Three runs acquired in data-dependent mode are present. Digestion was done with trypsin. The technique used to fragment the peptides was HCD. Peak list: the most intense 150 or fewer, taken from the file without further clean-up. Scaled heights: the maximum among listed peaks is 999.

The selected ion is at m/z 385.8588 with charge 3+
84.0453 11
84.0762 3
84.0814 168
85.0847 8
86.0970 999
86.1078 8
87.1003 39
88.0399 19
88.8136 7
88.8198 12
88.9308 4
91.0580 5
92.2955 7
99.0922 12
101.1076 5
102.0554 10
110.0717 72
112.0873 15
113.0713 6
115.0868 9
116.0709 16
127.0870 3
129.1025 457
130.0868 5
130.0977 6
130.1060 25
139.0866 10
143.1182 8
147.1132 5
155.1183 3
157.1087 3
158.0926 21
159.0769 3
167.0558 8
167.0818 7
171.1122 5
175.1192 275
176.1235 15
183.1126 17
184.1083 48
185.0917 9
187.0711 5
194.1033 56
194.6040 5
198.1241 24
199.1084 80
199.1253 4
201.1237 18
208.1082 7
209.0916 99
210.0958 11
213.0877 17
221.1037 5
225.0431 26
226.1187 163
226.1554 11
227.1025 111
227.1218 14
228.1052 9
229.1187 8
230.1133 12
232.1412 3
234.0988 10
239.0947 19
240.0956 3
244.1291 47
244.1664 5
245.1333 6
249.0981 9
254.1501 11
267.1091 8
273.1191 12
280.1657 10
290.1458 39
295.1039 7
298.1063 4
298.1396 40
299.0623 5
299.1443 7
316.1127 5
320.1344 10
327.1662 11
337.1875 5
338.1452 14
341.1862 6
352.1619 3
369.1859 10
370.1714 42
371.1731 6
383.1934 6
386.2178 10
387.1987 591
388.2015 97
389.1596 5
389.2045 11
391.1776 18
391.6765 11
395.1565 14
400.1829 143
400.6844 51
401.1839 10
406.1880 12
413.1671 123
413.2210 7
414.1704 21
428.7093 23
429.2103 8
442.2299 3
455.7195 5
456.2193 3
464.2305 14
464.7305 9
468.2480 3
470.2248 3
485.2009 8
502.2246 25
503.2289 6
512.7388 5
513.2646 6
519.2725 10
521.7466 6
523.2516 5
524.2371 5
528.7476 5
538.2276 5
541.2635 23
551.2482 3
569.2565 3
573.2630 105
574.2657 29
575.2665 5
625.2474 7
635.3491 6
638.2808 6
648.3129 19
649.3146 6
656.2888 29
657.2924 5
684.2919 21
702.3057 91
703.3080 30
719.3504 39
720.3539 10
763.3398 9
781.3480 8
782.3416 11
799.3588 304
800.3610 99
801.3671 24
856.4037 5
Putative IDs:
1. IDKPEADPDR [0.99]
Modifications: none; Mass error: -1.9 ppm; Share of listed intensity explained: 61%; Cleavages seen: 9 of 9; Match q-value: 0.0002; Stretches of unproven order: none
Explained peaks:
84.05	immonium E-H2O
84.08	immonium K-NH3
85.08	immonium K-NH3 13C
86.10	immonium L/I
87.10	immonium L/I 13C
88.04	immonium D
101.11	immonium K
102.06	immonium E
112.09	immonium R-NH3
157.11	y1-H2O
158.09	y1-NH3
159.08	internal AD-CO
175.12	y1
176.12	y1 13C
185.09	internal DP-CO
187.07	internal AD
194.10	y3 2+
194.60	y3 2+ 13C
199.11	internal PE-CO
201.12	a2
209.09	internal PE-H2O
210.10	internal PE-H2O 13C
213.09	internal DP
226.16	internal KP
227.10	internal PE
228.11	internal PE 13C
229.12	b2
244.13	internal DK
245.13	internal DK 13C
273.12	y2-NH3
290.15	y2
298.11	internal EAD-H2O
298.14	internal PEA
299.14	internal PEA 13C
316.11	internal EAD
369.19	y3-H2O
370.17	y3-NH3
371.17	y3-NH3 13C
391.18	y7-H2O 2+
391.68	y7-H2O 2+ 13C
400.18	y7 2+
400.68	y7 2+ 13C
401.18	y7 2+ 13C2
413.17	internal PEAD
414.17	internal PEAD 13C
455.72	y8-NH3 2+
456.22	y8-NH3 2+ 13C
464.23	y8 2+
464.73	y8 2+ 13C
470.22	internal DKPE
485.20	y4-NH3
502.22	y4
503.23	y4 13C
512.74	y9-H2O 2+
521.75	y9 2+
573.26	y5
574.27	y5 13C
575.27	y5 13C2
625.25	internal PEADPD
684.29	y6-H2O
702.31	y6
703.31	y6 13C
781.35	y7-H2O
799.36	y7
800.36	y7 13C
801.37	y7 13C2